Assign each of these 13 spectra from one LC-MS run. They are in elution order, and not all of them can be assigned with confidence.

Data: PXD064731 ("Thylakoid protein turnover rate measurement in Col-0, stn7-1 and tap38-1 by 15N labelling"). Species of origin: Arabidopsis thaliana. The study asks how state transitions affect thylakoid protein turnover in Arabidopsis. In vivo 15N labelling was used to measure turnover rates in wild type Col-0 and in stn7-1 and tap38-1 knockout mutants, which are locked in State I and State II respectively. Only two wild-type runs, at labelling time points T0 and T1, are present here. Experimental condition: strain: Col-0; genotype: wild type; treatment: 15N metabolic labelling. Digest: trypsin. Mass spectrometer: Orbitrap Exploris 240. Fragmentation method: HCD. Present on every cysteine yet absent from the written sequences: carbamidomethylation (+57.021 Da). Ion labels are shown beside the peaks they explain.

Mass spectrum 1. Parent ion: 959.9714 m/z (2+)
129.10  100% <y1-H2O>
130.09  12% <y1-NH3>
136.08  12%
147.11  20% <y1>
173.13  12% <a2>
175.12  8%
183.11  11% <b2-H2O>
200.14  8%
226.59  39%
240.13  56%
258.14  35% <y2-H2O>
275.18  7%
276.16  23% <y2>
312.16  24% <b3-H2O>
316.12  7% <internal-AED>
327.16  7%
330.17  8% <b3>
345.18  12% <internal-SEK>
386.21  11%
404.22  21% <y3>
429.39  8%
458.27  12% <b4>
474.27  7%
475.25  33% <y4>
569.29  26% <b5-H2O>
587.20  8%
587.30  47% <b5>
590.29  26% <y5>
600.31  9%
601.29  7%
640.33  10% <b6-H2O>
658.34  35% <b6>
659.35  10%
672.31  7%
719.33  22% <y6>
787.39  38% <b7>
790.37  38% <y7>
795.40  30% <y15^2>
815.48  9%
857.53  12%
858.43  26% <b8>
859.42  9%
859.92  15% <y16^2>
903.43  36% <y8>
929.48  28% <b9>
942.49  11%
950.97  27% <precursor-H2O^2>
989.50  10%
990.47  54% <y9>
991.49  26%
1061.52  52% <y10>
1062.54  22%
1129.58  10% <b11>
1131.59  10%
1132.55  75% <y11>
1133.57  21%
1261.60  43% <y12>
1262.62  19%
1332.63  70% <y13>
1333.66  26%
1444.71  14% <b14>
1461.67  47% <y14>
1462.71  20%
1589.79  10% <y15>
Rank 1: LSEKEAEAASLAEDAQQ(deam)K
Probability: 80%
Other possibilities: LSEKEAEAASLAEDAQ(deam)QK (20%)
The site of the modification is ambiguous.

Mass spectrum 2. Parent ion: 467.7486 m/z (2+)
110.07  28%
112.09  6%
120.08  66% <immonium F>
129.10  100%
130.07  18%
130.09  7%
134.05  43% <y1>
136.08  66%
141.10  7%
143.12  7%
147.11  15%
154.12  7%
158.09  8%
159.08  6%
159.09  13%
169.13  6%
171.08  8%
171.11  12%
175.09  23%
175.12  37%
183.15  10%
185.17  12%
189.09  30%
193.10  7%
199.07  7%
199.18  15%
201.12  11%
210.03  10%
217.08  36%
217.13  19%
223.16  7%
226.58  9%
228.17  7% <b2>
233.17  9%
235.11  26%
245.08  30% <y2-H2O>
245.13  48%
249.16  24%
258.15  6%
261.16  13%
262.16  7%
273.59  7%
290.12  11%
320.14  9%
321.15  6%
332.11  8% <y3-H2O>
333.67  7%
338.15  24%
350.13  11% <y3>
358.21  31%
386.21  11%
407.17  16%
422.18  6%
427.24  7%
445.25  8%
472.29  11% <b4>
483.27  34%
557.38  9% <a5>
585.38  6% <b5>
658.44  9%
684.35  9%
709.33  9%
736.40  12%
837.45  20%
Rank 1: KVPFISED
Probability: 45%
Other possibilities: none close

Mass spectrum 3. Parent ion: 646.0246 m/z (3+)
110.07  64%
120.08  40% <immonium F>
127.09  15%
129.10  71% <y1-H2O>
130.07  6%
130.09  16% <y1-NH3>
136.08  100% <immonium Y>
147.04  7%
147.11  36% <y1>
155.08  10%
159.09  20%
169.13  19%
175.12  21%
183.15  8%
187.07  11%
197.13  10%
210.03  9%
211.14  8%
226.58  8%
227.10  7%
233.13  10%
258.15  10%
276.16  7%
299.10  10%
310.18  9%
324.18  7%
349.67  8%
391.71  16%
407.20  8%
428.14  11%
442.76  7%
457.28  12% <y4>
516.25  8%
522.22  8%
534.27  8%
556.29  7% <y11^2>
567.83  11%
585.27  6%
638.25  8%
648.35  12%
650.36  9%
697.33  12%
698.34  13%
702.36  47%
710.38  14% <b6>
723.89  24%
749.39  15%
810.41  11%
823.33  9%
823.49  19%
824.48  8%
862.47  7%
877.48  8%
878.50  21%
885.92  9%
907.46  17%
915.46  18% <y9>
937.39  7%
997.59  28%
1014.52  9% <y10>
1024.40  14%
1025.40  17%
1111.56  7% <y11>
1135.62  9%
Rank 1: KLYGTFLPVGDTNAPNVK selected as M+2
Probability: 85%
Other possibilities: none close
Share of listed intensity explained: 32%
Backbone bonds with an ion: 6 of 17
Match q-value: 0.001
Residues the ladder does not order: K1-F6, G10-A14, P15-V17

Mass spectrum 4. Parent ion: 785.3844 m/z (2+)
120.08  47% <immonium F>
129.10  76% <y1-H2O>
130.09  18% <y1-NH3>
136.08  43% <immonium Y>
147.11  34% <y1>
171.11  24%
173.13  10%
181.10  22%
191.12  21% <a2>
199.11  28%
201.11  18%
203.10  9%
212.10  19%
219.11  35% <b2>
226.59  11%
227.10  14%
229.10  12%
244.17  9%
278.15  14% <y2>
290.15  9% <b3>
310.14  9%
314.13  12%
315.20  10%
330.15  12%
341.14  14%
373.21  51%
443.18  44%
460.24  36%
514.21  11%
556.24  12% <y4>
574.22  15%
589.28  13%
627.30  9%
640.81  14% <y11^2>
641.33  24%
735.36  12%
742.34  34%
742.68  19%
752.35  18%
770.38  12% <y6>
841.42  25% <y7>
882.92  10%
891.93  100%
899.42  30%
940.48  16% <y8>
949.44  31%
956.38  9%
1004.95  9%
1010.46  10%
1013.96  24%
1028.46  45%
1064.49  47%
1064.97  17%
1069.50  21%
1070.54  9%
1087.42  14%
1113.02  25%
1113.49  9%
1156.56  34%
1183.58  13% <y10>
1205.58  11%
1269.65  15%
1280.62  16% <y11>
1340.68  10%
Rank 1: FAAPN(deam)QVATIYDMK
Probability: 50%
Other possibilities: FAAPNQ(deam)VATIYDMK (45%)
The site of the modification is ambiguous.

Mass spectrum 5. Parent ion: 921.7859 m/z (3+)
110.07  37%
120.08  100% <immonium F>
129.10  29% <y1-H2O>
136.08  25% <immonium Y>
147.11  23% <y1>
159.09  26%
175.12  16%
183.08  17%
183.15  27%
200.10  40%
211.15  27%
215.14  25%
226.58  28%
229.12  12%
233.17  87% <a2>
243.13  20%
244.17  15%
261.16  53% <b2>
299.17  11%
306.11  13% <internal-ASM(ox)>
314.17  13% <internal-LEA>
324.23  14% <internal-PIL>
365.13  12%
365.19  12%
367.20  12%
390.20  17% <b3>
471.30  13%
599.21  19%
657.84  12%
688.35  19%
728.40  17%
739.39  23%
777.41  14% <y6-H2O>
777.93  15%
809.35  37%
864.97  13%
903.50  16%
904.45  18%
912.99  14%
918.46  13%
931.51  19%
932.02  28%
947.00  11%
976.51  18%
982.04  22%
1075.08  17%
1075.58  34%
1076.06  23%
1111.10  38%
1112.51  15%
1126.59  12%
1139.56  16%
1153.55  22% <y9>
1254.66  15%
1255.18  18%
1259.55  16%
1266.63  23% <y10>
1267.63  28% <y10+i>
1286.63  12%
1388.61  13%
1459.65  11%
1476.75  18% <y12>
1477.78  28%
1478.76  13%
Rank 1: FLEASM(ox)AYVSGNPILNDEEYDKLK selected as M+1
Probability: 55%
Other possibilities: none close

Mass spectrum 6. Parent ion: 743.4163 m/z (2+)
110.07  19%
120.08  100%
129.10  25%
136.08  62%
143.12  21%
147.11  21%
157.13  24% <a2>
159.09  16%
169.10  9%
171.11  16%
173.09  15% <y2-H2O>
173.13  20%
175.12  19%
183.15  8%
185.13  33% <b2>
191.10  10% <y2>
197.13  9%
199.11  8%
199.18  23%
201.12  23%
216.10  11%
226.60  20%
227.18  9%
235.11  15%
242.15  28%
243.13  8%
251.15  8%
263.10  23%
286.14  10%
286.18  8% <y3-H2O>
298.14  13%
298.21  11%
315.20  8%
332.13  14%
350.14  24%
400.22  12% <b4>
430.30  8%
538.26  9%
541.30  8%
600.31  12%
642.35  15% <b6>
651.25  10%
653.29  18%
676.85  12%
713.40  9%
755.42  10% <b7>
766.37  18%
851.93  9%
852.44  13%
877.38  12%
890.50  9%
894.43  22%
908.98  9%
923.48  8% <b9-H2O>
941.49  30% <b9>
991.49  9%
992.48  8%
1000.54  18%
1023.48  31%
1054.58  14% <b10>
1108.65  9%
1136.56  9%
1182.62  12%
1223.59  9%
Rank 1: IASQLELGEIQLAT
Probability: 99%
Other possibilities: none close
Share of listed intensity explained: 17%
Backbone bonds with an ion: 7 of 13
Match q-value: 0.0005
Species: Arabidopsis thaliana
Residues the ladder does not order: I1-A2, S3-Q4, L5-E6, G8-E9, Q11-L12, A13-T14

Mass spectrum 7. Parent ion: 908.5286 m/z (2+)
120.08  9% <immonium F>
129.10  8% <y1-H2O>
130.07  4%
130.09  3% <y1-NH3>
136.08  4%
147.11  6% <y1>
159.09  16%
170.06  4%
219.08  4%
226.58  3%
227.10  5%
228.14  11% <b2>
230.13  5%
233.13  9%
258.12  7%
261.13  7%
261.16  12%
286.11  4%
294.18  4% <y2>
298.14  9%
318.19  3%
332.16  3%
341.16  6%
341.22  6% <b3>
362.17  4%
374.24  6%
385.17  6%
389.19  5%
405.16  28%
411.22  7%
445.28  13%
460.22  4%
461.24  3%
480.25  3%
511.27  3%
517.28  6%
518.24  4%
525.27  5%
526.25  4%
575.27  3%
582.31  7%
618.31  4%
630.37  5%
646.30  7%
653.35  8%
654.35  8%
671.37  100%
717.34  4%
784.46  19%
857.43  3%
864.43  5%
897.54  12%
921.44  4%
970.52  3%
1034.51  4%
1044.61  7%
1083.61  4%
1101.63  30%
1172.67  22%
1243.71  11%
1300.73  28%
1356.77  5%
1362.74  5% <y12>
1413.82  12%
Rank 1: LNLIFQQ(deam)QVAGPIVFK
Probability: 15%
Other possibilities: LNLIFQ(deam)QQVAGPIVFK (15%); LNLIFQQQ(deam)VAGPIVFK (15%)
The site of the modification is ambiguous.

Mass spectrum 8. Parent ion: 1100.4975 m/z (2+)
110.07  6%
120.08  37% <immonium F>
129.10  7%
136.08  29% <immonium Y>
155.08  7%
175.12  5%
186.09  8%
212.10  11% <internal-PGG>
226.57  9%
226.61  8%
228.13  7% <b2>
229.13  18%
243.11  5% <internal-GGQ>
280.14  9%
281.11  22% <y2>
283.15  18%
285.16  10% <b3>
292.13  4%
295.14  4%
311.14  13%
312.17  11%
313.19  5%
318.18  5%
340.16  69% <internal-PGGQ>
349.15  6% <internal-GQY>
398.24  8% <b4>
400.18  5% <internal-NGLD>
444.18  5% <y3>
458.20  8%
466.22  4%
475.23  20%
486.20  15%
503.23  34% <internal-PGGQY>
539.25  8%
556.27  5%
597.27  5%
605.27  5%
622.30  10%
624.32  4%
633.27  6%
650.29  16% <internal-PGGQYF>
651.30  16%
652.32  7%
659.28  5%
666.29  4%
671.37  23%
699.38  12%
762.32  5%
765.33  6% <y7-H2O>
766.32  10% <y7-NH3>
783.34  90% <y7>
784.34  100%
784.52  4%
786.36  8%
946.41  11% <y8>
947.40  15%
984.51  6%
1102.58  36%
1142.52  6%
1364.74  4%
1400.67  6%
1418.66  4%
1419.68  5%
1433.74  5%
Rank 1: INGLDGVGEGNDLYPGGQYFD
Probability: 85%
Other possibilities: none close
Share of listed intensity explained: 43%
Backbone bonds with an ion: 7 of 20
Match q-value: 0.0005
Species: Arabidopsis thaliana
Residues the ladder does not order: I1-N2, D5-L13, P15-Q18, F20-D21

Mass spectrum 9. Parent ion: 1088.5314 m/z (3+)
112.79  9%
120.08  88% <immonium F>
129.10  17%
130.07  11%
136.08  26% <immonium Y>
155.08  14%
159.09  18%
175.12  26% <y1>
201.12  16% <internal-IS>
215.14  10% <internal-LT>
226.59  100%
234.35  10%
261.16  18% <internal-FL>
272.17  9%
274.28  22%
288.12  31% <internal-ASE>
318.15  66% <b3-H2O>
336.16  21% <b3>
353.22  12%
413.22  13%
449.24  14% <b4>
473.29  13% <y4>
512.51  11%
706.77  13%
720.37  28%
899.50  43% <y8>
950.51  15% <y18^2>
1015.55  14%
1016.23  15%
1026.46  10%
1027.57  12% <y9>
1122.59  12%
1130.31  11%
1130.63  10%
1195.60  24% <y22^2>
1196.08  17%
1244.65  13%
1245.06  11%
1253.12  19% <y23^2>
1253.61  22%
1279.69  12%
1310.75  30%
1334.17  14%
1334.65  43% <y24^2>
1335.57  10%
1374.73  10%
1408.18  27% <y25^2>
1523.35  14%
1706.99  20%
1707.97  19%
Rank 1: STFLFYDFDN(deam)LISAAASEDKQPLTDLANR
Probability: 80%
Other possibilities: none close

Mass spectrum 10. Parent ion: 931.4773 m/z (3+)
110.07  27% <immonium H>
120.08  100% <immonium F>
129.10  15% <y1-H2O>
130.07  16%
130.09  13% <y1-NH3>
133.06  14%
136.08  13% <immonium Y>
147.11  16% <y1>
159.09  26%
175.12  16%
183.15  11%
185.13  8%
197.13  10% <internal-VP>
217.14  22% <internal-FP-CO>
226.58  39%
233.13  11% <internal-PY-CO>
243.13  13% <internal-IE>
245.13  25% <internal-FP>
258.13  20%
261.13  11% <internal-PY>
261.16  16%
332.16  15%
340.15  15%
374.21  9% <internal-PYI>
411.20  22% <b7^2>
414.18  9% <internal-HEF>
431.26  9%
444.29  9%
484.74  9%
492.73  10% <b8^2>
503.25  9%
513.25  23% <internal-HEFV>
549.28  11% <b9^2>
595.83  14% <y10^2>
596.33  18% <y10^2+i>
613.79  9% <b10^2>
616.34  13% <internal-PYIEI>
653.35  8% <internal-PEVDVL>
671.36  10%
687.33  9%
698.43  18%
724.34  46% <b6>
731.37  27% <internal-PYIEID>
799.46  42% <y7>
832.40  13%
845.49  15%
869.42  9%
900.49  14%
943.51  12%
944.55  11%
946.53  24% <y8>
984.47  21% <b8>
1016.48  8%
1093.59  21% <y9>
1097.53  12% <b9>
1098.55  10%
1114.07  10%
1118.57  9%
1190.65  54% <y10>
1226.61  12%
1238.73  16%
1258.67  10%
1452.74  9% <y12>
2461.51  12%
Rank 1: NPHEFVPYIEIDFPFFPEVDVLK selected as M+1
Probability: 99%
Other possibilities: none close
Share of listed intensity explained: 61%
Backbone bonds with an ion: 11 of 22
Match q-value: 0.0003
Residues the ladder does not order: N1-V6, D12-F13, P17-L22

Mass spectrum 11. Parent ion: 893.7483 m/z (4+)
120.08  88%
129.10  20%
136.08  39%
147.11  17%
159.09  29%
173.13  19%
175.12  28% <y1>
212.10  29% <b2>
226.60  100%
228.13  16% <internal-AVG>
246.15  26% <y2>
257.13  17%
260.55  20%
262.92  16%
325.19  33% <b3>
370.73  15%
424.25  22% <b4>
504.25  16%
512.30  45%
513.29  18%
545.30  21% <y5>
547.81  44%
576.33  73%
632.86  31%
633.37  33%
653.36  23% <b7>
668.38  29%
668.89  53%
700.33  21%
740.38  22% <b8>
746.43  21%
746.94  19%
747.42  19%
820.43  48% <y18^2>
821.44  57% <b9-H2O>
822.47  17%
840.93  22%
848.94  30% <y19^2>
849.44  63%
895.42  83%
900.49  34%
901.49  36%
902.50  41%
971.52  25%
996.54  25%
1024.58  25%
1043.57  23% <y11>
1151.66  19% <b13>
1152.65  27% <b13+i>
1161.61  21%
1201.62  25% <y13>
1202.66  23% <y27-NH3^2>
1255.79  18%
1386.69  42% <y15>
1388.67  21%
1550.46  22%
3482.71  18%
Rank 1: NPLVSAASVIAAGLAVGLASIGPGVGQGTAAGQ(deam)AVEGIAR
Probability: 60%
Other possibilities: none close

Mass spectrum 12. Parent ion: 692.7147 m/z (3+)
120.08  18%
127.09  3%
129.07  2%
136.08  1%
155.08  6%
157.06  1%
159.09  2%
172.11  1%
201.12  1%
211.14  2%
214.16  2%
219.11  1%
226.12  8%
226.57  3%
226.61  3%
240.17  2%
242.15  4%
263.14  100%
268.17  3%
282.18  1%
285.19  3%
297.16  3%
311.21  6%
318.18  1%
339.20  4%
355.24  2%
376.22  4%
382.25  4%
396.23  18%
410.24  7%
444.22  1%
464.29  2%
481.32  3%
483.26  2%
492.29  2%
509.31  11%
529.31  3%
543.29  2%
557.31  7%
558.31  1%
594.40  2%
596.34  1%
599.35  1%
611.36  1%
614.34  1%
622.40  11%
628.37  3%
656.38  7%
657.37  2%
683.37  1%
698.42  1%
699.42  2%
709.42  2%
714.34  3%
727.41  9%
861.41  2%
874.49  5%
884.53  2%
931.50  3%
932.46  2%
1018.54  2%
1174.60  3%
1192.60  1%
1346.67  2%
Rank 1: no peptide assigned

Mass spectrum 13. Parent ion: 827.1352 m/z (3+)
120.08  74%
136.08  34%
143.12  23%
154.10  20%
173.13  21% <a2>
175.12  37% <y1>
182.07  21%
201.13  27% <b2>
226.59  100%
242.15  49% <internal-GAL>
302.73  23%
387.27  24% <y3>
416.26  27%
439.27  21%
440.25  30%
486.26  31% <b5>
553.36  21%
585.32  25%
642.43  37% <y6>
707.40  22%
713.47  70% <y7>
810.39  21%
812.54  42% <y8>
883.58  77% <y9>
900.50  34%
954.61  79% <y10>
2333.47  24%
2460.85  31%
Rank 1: SLADVVSGIGGN(deam)GVGGALAAVAAALLVR
Probability: 85%
Other possibilities: none close
Share of listed intensity explained: 47%
Backbone bonds with an ion: 9 of 27
Residues the ladder does not order: S1-L2, A3-V5, V6-L18, A23-L25, L26-V27